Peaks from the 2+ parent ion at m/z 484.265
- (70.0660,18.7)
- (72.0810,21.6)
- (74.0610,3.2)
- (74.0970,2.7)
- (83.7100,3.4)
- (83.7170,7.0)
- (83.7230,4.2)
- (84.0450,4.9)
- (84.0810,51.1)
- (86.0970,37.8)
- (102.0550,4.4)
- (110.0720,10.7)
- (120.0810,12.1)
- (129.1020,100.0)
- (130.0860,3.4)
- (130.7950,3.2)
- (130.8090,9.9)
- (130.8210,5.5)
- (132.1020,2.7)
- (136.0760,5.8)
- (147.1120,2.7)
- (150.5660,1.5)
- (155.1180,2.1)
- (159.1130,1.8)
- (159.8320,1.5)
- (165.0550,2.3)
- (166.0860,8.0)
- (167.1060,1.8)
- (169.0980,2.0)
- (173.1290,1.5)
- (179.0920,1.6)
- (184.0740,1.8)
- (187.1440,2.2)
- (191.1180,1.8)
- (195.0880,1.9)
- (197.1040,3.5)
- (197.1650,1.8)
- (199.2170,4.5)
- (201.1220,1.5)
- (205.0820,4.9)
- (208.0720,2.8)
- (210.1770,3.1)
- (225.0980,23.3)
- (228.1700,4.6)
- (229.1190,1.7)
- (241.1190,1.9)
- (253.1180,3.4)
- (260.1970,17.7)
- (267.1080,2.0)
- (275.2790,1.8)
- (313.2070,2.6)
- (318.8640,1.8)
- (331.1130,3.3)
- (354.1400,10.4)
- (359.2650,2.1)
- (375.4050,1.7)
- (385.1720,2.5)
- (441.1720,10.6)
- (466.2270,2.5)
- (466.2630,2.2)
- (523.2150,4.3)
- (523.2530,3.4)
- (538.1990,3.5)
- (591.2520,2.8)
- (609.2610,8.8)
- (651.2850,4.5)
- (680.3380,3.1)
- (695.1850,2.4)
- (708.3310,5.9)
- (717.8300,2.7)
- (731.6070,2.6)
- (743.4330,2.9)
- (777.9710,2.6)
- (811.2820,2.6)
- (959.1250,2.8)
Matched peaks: 132.10 is y1; 260.20 is y2; 359.27 is y3; 743.43 is y7; 225.10 is b2; 354.14 is b3; 441.17 is b4; 609.26 is b6; 708.33 is b7; 591.25 is b6-H2O; 197.10 is a2; 680.34 is a7; 385.17 is int. ESPA; 70.07 is P immonium; 72.08 is V immonium; 84.05 is E-H2O immonium; 84.08 is K-NH3 immonium; 86.10 is L/I immonium; 102.06 is E immonium; 110.07 is H immonium
Call: SHESPAVKL
Estimated probability: 99%
PTMs: none | Chemical formula: C42H70N12O14 | Calculated mass: 966.5134 Da | Explained intensity: 47% | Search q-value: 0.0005 | Precursor neutral mass: 966.515 Da | Residues whose order the peaks leave open: S1-H2, P5-A6

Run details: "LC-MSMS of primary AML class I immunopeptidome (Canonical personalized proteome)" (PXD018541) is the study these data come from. The sample is from Homo sapiens. The spectra come from peptides that were not subjected to protease digestion. The mass spectrometer used for acquisition was Q Exactive HF.